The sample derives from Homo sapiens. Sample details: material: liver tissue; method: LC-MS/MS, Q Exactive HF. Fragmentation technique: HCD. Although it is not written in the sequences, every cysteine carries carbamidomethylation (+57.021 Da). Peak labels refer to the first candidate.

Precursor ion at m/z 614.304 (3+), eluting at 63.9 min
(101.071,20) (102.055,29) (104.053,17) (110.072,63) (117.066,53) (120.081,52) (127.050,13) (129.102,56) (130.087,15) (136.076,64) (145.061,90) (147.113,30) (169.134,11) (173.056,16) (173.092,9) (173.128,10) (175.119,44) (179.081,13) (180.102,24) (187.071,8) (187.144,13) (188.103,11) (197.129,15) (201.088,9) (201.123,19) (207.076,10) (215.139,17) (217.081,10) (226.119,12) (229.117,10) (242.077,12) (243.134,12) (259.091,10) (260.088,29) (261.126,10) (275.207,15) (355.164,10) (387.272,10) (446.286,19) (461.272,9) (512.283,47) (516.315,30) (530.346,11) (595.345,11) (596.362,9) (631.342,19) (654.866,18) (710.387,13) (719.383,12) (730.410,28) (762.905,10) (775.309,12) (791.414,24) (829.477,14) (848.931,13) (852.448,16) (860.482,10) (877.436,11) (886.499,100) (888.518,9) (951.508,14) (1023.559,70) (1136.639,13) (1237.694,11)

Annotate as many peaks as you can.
{"y8": 886.499, "b2": 145.061, "y9": 1023.559, "H immonium": 110.072, "a2": 117.066, "y9++": 512.283, "y1": 175.119, "y4": 516.315, "E immonium": 102.055, "b3": 260.088, "y6": 730.410, "y15++": 791.414, "y5": 631.342, "y12++": 654.866, "internal TL": 215.139, "internal GD": 173.056, "internal TL-H2O": 197.129, "y7": 829.477, "y16++": 848.931, "y10": 1136.639, "b2-H2O": 127.050, "y13-H2O++": 710.387, "internal TL-CO": 187.144, "b3-H2O": 242.077, "internal EL": 243.134, "y13++": 719.383, "y17++": 877.436, "y11": 1237.694, "y3": 387.272, "internal SE": 217.081, "y14++": 762.905, "internal AT": 173.092, "internal EA": 201.088}

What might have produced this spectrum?
SGDGSEATLHGVVDELVR [99%]

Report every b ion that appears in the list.
b2 and b3.

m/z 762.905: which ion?
The peak at m/z 762.905 belongs to y14++, i.e. the last 14 residues (SEATLHGVVDELVR), charge 2+.

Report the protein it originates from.
Probable cysteine--tRNA ligase, mitochondrial (CARS2, Q9HA77), residues 475 to 492.